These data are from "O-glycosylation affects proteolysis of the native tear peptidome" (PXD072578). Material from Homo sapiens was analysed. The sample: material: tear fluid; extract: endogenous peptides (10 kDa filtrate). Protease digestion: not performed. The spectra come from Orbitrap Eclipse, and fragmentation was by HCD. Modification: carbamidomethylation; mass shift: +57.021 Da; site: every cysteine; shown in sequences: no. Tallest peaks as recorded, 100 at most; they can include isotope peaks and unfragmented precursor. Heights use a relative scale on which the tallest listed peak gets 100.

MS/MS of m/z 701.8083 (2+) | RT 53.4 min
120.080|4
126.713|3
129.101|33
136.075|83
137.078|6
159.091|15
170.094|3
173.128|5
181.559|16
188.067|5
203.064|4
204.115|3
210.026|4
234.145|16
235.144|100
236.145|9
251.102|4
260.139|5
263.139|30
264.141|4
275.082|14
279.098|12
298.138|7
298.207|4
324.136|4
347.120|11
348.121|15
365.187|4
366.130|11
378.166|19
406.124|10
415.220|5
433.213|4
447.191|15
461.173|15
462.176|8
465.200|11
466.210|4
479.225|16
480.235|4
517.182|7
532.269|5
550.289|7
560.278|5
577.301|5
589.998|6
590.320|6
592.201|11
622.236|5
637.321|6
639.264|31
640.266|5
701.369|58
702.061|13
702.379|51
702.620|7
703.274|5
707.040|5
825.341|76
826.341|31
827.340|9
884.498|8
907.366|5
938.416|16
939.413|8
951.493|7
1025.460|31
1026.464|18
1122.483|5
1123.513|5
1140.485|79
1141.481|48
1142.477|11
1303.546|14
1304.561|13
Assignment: VYDSIWCNMKS (prob. 0.99)
Error: -2.6 ppm | Intensity explained: 69% | Bonds covered: 9 of 10 | From protein: Mammaglobin-B (SCGB2A1, O75556) | Location: 84-94 | Order not fixed by the main ion series: K10-S11
Ions assigned: 136.075 (immonium Y) | 137.078 (immonium Y 13C) | 159.091 (immonium W) | 203.064 (internal DS) | 234.145 (y2) | 235.144 (a2) | 236.145 (a2 13C) | 251.102 (internal YD-CO) | 263.139 (b2) | 264.141 (b2 13C) | 275.082 (internal CN) | 279.098 (internal YD) | 347.120 (internal WC) | 348.121 (internal YDS-H2O) | 365.187 (y3) | 366.130 (internal YDS) | 378.166 (b3) | 406.124 (internal CNM) | 447.191 (b4-H2O) | 465.200 (b4) | 479.225 (y4) | 560.278 (b5-H2O) | 592.201 (internal WCNM) | 622.236 (y5-NH3) | 639.264 (y5) | 640.266 (y5 13C) | 825.341 (y6) | 826.341 (y6 13C) | 827.340 (y6 13C2) | 938.416 (y7) | 939.413 (y7 13C) | 1025.460 (y8) | 1026.464 (y8 13C) | 1122.483 (y9-H2O) | 1140.485 (y9) | 1141.481 (y9 13C) | 1142.477 (y9 13C2) | 1303.546 (y10)